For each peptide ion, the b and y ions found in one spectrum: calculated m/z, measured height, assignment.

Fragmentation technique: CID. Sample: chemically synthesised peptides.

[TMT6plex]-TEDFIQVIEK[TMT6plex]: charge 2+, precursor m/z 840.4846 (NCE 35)
331.22 9 b1
376.28 34 y1
460.26 17 b2
505.32 29 y2
575.29 100 b3
618.40 46 y3
675.38 1 y9(2+)
717.47 27 y4
722.36 40 b4
845.53 3 y5
958.61 17 y6
963.50 43 b6
1062.57 30 b7
1105.68 73 y7
1175.65 21 b8
1220.71 13 y8
1304.69 28 b9
1349.75 10 y9

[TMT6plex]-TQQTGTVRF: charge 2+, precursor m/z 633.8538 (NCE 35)
322.19 4 y2
331.22 12 b1
340.69 1 y6(2+)
404.72 2 y7(2+)
421.26 4 y3
459.28 12 b2
522.30 3 y4
551.31 100 b8(2+)
579.32 10 y5
587.34 22 b3
680.37 14 y6
688.38 17 b4
745.40 13 b5
808.43 13 y7
846.45 33 b6
936.49 22 y8
945.52 25 b7

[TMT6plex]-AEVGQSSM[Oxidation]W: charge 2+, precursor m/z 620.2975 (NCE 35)
205.10 22 y1
301.21 7 b1
352.13 52 y2
430.25 28 b2
439.16 26 y3
526.20 67 y4
529.32 43 b3
586.34 22 b4
654.26 7 y5
711.28 30 y6
714.40 100 b5
801.43 57 b6
810.35 24 y7
888.46 74 b7
939.39 4 y8
1035.50 98 b8

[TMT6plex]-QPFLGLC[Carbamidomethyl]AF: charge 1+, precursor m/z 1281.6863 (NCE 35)
358.23 5 b1
455.28 3 b2
602.35 24 b3
680.34 6 y6
715.43 41 b4
772.46 38 b5
827.41 1 y7
885.54 57 b6
924.46 100 y8
1045.57 60 b7
1116.61 95 b8

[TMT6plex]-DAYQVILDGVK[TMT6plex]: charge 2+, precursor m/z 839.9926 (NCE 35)
345.20 10 b1
376.28 32 y1
416.23 10 b2
475.34 3 y2
532.37 100 y3
579.30 12 b3
647.39 16 y4
707.36 26 b4
760.48 23 y5
806.42 33 b5
873.56 23 y6
919.51 26 b6
972.63 13 y7
1032.59 14 b7
1100.69 8 y8
1147.62 75 b8
1204.64 4 b9
1263.75 6 y9
1303.71 10 b10
1334.79 7 y10

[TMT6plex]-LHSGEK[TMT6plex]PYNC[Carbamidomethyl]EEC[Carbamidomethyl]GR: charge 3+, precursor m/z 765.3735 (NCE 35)
232.14 1 y2
343.25 29 b1
377.21 1 b5(2+)
392.17 21 y3
405.65 1 y6(2+)
480.31 13 b2
521.21 17 y4
544.20 4 y8(2+)
555.84 60 b6(2+)
567.35 8 b3
592.73 7 y9(2+)
604.36 4 b7(2+)
624.37 7 b4
650.26 7 y5
685.90 16 b8(2+)
742.92 40 b9(2+)
753.41 27 b5
771.36 12 y10(2+)
810.29 13 y6
822.93 7 b10(2+)
835.88 5 y11(2+)
864.39 35 y12(2+)
887.45 32 b11(2+)
907.90 41 y13(2+)
924.33 16 y7
951.97 51 b12(2+)
976.43 100 y14(2+)
1031.99 3 b13(2+)
1060.50 32 b14(2+)
1087.39 4 y8
1110.67 4 b6
1184.45 41 y9

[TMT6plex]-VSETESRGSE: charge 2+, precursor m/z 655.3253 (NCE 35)
235.09 2 y2
292.11 1 y3
329.24 20 b1
416.27 8 b2
448.22 3 y4
509.77 45 b7(2+)
535.25 100 y5
538.28 7 b8(2+)
545.31 29 b3
581.80 18 b9(2+)
664.29 4 y6
765.34 29 y7
775.40 92 b5
862.44 14 b6
894.38 6 y8
981.41 55 y9

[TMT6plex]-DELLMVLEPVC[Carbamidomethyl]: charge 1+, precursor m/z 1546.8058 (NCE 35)
474.24 12 b2
587.32 23 b3
700.41 45 b4
831.45 65 b5
930.52 79 b6
1043.60 52 b7
1172.64 100 b8
1269.70 4 b9
1368.76 9 b10

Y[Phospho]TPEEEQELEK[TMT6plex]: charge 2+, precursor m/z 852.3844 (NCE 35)
376.28 11 y1
505.32 10 y2
571.18 3 b4
618.40 9 y3
680.35 100 y9(2+)
700.22 2 b5
730.87 2 y10(2+)
747.45 6 y4
829.27 4 b6
875.50 5 y5
957.32 2 b7
1004.55 6 y6
1086.37 4 b8
1133.59 7 y7
1199.45 5 b9
1328.49 6 b10
1359.68 1 y9

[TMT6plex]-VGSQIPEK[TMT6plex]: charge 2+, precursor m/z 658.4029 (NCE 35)
329.24 9 b1
376.28 22 y1
386.26 5 b2
473.29 7 b3
505.32 2 y2
601.35 44 b4
602.37 100 y3
714.43 45 b5
715.46 26 y4
843.51 4 y5
930.55 5 y6
940.53 10 b7
987.57 20 y7

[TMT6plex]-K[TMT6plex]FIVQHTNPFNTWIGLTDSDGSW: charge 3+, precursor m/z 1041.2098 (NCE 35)
424.29 1 b3(2+)
473.83 2 b4(2+)
537.86 3 b5(2+)
551.21 3 y5
587.43 2 b1
606.39 3 b6(2+)
656.91 5 b7(2+)
666.24 2 y6
713.93 21 b8(2+)
734.50 3 b2
762.46 2 b9(2+)
767.28 8 y7
835.99 13 b10(2+)
847.58 3 b3
880.37 3 y8
893.01 32 b11(2+)
937.39 19 y9
943.54 18 b12(2+)
946.65 5 b4
1024.46 1 y18(2+)
1050.47 3 y10
1074.71 5 b5
1093.12 100 b14(2+)
1121.63 23 b15(2+)
1178.17 51 b16(2+)
1211.77 3 b6
1228.70 4 b17(2+)
1236.55 5 y11
1286.21 20 b18(2+)
1312.81 2 b7
1329.73 4 b19(2+)
1337.60 2 y12
1387.24 3 b20(2+)
1415.75 3 b21(2+)
1426.86 6 b8
1451.64 2 y13
1459.27 2 b22(2+)
1695.76 3 y15

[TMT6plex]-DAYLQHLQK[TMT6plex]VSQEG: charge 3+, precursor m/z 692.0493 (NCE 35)
333.14 1 y3
345.20 11 b1
416.23 5 b2
420.17 1 y4
479.25 91 b6(2+)
519.24 93 y5
535.80 26 b7(2+)
559.32 5 y8(2+)
579.30 34 b3
599.82 24 b8(2+)
627.85 18 y9(2+)
691.88 3 y10(2+)
748.43 3 y11(2+)
778.45 43 b9(2+)
820.44 100 b5
827.99 24 b10(2+)
829.96 3 y12(2+)
865.48 11 y13(2+)
871.50 9 b11(2+)
876.50 28 y6
935.53 5 b12(2+)
957.50 20 b6
1004.56 49 y7
1070.58 1 b7
1117.64 23 y8
1254.70 4 y9

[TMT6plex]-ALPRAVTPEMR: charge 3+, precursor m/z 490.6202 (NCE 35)
175.12 3 y1
266.63 1 y4(2+)
301.21 3 b1
306.16 61 y2
334.23 11 b4(2+)
369.74 1 b5(2+)
414.29 8 b2
419.28 2 b6(2+)
469.80 10 b7(2+)
518.33 2 b8(2+)
528.78 2 y9(2+)
532.25 7 y4
582.85 100 b9(2+)
585.33 2 y10(2+)
633.30 5 y5
648.37 14 b10(2+)
732.37 2 y6
803.41 5 y7